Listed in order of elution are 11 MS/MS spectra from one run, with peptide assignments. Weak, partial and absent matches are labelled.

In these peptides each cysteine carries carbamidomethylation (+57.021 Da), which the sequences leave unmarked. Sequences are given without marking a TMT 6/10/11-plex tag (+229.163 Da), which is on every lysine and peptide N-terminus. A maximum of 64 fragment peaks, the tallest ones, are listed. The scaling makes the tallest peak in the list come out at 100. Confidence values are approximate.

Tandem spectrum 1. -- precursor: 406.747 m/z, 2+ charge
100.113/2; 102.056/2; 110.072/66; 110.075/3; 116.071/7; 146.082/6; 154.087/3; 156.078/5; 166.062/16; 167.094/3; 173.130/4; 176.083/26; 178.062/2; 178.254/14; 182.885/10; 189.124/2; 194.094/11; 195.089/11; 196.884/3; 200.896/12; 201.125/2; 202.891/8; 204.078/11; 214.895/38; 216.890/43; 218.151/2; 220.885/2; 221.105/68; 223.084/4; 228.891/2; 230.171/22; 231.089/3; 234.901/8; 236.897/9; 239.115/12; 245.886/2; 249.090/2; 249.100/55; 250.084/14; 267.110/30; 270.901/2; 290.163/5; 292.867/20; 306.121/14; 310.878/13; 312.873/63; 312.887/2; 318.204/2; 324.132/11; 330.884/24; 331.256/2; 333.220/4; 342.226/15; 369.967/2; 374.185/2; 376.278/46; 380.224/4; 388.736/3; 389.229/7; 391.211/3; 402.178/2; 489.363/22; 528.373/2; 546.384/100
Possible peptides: not identified

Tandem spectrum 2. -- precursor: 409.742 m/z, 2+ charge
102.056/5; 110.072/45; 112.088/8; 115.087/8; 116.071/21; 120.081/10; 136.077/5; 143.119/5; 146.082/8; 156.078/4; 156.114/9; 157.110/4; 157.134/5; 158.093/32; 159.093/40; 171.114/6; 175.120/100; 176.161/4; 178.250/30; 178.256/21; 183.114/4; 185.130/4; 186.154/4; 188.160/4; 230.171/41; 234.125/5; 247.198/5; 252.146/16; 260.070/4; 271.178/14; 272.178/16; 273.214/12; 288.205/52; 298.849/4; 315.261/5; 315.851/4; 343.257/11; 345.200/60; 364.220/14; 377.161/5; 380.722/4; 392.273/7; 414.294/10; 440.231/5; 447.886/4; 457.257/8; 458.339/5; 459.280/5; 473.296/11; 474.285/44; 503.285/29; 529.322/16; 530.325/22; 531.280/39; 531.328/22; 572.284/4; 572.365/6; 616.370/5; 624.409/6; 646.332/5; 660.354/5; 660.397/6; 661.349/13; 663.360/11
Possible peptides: none found

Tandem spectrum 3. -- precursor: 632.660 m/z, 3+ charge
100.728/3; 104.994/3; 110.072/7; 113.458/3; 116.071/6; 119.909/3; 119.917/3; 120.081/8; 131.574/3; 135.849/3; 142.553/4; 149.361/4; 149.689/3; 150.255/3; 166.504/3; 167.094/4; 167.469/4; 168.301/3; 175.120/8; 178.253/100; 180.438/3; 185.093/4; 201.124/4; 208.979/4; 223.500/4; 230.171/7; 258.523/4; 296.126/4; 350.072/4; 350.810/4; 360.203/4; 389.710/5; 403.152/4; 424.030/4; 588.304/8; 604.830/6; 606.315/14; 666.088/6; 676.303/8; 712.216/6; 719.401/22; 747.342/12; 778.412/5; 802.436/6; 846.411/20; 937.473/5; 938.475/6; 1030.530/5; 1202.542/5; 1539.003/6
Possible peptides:
1. M[Oxidation]GATLM[Oxidation]AIVAESNNGR: almost certain
Marked peaks: 175.120 y1, 230.171 tag ion, 588.304 b4-H2O, 606.315 b4, 676.303 y6, 719.401 b5, 747.342 y7, 802.436 b6-CH4SO, 846.411 y8, 937.473 b7, 1030.530 y10

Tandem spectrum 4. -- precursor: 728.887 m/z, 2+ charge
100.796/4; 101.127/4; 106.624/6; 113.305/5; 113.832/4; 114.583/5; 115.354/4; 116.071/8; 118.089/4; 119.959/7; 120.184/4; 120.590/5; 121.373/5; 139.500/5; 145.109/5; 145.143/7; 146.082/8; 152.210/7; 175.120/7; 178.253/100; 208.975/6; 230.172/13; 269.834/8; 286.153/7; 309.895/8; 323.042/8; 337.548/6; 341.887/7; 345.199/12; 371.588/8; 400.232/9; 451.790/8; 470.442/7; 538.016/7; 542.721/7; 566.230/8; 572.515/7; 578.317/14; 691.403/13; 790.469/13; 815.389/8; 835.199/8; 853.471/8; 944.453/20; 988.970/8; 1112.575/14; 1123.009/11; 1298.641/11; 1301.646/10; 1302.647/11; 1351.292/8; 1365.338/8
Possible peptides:
1. DVCPWGIPQR: more likely than not
Marked peaks: 175.120 y1, 230.172 tag ion, 286.153 y2-NH3, 345.199 b1, 400.232 y3, 853.471 y7, 944.453 b6, 1112.575 y9

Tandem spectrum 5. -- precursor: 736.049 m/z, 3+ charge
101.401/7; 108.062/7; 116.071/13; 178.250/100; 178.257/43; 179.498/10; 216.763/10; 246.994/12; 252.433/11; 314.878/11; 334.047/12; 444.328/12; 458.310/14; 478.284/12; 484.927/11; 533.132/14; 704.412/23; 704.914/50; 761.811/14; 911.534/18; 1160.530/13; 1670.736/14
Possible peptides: not identified

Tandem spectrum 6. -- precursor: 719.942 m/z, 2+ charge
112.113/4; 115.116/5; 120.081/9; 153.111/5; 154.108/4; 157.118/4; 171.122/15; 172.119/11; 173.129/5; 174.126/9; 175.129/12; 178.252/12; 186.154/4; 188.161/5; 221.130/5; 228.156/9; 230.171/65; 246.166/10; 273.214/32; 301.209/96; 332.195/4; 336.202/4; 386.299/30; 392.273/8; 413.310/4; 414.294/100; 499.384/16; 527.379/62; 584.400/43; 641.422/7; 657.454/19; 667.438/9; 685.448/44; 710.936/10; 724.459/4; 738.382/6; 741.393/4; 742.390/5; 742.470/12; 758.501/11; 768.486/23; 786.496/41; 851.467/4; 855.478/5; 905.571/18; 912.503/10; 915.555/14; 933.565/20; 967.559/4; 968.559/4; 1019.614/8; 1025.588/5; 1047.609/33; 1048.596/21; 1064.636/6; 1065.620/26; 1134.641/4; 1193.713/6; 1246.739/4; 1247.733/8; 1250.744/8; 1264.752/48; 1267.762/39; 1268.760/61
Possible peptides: no peptide assigned

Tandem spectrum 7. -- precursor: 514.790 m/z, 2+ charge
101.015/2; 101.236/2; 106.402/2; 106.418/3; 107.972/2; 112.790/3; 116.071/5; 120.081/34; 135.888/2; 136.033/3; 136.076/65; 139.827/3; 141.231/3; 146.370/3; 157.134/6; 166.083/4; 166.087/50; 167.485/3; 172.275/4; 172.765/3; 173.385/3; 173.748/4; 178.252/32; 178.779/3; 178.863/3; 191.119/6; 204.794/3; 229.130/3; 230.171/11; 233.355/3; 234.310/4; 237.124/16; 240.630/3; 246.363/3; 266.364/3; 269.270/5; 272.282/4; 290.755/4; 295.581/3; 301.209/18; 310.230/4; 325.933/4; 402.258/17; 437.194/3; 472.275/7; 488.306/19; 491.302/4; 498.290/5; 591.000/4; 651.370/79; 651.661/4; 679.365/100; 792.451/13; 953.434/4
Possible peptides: not identified

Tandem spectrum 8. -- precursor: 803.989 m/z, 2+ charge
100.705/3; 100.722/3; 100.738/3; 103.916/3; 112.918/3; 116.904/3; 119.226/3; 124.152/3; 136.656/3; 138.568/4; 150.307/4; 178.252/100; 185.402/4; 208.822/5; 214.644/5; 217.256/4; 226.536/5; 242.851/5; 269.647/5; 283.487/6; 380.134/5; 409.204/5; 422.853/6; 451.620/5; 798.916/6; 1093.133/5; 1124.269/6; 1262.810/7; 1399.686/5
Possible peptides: unassigned

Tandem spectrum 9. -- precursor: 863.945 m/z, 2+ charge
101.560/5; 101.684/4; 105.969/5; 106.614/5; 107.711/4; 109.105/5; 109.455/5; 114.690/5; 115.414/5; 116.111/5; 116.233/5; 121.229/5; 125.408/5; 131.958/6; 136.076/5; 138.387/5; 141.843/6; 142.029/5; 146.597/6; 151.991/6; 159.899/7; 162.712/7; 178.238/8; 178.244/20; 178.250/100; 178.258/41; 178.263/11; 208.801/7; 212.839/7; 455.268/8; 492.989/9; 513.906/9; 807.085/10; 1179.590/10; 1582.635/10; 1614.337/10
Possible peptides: no reliable match

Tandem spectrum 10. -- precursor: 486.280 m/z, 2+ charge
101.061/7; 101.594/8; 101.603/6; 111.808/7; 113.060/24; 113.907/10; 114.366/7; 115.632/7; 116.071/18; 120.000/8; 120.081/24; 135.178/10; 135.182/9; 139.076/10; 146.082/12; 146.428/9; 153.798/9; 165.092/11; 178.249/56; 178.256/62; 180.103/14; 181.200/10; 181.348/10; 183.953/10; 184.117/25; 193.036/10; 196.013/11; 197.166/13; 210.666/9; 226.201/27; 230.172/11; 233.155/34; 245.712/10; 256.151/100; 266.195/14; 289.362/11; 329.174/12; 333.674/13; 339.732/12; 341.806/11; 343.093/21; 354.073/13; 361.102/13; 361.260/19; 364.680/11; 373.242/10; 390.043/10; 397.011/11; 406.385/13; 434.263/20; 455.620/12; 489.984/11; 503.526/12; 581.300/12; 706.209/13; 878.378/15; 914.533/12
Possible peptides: no confident match

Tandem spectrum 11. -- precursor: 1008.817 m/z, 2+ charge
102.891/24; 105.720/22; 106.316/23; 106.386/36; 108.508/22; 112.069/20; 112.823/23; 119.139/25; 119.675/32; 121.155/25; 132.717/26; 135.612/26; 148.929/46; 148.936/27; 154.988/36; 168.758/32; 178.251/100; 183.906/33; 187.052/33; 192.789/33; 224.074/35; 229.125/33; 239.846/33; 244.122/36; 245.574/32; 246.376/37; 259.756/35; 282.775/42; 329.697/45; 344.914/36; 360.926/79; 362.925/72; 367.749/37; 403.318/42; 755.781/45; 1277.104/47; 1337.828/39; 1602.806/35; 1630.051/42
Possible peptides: no reliable match

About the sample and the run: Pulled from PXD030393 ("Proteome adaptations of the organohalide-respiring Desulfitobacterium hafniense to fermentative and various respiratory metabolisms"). Derived from Desulfitobacterium hafniense DCB-2. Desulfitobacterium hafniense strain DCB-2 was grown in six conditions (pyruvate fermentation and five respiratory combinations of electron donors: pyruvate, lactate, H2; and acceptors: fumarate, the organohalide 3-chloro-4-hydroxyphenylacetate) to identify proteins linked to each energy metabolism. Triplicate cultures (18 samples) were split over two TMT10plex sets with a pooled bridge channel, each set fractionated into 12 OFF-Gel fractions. Sample conditions: strain: DCB-2; material: cells; extract: OFF-Gel peptide fraction; fraction: 08. Protein cleavage by trypsin. Fragment spectra were generated by HCD and measured on Orbitrap Fusion Lumos.